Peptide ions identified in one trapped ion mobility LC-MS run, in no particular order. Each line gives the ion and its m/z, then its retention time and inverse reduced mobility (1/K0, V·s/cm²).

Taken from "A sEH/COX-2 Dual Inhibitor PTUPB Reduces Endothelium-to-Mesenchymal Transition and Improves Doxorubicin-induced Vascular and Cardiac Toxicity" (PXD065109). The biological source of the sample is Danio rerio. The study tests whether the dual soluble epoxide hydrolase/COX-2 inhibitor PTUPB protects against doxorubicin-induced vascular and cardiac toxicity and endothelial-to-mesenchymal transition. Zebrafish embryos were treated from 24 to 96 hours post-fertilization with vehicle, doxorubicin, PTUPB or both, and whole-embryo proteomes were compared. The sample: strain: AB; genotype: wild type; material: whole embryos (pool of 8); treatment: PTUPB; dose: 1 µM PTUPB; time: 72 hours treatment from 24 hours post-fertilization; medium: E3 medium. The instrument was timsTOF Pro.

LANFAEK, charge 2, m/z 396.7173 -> 1/K0 0.720, RT 24.5 min
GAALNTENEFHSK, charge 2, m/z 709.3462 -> 1/K0 0.989, RT 24.6 min
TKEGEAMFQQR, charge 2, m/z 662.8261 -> 1/K0 0.954, RT 23.8 min
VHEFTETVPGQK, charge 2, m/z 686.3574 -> 1/K0 0.935, RT 26.3 min
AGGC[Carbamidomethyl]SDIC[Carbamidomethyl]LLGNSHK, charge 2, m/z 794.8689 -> 1/K0 1.041, RT 30.5 min
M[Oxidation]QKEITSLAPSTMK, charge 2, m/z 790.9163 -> 1/K0 1.037, RT 62.6 min
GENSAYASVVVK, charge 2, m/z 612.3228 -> 1/K0 0.905, RT 29.4 min
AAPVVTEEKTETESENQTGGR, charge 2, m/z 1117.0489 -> 1/K0 1.240, RT 23.0 min
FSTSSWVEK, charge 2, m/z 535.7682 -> 1/K0 0.815, RT 33.2 min
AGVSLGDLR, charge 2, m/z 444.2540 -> 1/K0 0.768, RT 34.3 min
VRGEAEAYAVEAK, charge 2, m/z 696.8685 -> 1/K0 0.973, RT 23.9 min
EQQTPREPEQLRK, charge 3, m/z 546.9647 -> 1/K0 0.727, RT 20.9 min
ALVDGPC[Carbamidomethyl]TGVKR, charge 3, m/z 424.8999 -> 1/K0 0.729, RT 25.1 min
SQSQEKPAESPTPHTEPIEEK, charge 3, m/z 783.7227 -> 1/K0 0.945, RT 22.9 min
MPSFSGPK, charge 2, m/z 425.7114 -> 1/K0 0.739, RT 29.0 min
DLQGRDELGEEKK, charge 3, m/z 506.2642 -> 1/K0 0.765, RT 21.4 min
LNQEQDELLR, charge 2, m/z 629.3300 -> 1/K0 0.903, RT 30.1 min
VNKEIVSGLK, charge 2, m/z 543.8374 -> 1/K0 0.858, RT 25.9 min
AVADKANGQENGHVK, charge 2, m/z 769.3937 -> 1/K0 0.975, RT 16.4 min
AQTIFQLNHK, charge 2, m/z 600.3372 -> 1/K0 0.897, RT 32.0 min
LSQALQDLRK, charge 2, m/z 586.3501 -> 1/K0 0.901, RT 27.4 min
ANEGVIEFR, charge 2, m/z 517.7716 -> 1/K0 0.806, RT 33.2 min
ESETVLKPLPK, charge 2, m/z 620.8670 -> 1/K0 0.928, RT 28.8 min
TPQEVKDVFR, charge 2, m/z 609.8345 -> 1/K0 0.917, RT 29.5 min
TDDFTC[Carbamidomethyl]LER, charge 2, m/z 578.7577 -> 1/K0 0.857, RT 31.5 min
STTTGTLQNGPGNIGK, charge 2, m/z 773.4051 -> 1/K0 0.985, RT 26.7 min
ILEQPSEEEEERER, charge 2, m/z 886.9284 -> 1/K0 1.071, RT 23.8 min
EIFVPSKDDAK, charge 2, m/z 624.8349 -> 1/K0 0.931, RT 27.2 min
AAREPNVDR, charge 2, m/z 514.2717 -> 1/K0 0.794, RT 17.4 min
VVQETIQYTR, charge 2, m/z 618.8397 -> 1/K0 0.917, RT 27.2 min
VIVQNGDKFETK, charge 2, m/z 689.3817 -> 1/K0 0.966, RT 25.0 min
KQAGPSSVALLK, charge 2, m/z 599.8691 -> 1/K0 0.879, RT 29.0 min
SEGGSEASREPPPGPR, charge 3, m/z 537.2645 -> 1/K0 0.738, RT 19.5 min
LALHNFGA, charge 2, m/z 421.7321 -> 1/K0 0.759, RT 34.5 min
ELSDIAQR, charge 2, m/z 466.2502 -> 1/K0 0.786, RT 24.6 min
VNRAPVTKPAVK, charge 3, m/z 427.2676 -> 1/K0 0.780, RT 19.9 min
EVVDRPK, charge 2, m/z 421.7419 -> 1/K0 0.741, RT 17.3 min
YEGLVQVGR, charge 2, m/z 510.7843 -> 1/K0 0.830, RT 31.6 min
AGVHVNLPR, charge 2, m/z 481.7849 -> 1/K0 0.820, RT 28.6 min
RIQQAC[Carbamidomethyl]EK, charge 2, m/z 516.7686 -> 1/K0 0.827, RT 0.9 min
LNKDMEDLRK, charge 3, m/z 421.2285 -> 1/K0 0.707, RT 21.9 min
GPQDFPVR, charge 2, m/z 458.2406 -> 1/K0 0.770, RT 27.8 min
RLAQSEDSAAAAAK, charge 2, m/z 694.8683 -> 1/K0 0.955, RT 19.3 min
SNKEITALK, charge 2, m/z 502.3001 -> 1/K0 0.829, RT 22.0 min
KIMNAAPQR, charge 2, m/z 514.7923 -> 1/K0 0.821, RT 19.7 min
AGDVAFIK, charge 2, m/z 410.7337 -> 1/K0 0.733, RT 30.9 min
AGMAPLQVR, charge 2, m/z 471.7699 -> 1/K0 0.784, RT 31.1 min
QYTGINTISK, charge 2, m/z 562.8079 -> 1/K0 0.851, RT 27.2 min
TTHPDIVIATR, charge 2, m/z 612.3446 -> 1/K0 0.900, RT 28.9 min
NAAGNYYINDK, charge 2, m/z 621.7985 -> 1/K0 0.888, RT 25.5 min
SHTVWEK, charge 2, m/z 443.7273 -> 1/K0 0.767, RT 20.7 min
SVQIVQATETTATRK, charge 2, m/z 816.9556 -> 1/K0 1.057, RT 28.2 min
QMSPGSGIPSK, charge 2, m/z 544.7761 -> 1/K0 0.836, RT 24.3 min
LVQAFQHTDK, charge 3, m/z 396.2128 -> 1/K0 0.711, RT 23.9 min
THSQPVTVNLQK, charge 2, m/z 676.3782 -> 1/K0 0.928, RT 25.6 min
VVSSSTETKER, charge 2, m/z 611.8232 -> 1/K0 0.924, RT 15.6 min
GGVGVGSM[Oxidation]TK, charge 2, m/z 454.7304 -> 1/K0 0.769, RT 18.4 min
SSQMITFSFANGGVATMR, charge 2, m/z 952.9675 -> 1/K0 1.096, RT 66.8 min
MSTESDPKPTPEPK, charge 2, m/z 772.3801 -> 1/K0 0.973, RT 20.8 min
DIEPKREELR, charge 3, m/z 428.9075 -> 1/K0 0.724, RT 22.2 min
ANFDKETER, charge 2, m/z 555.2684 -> 1/K0 0.845, RT 18.4 min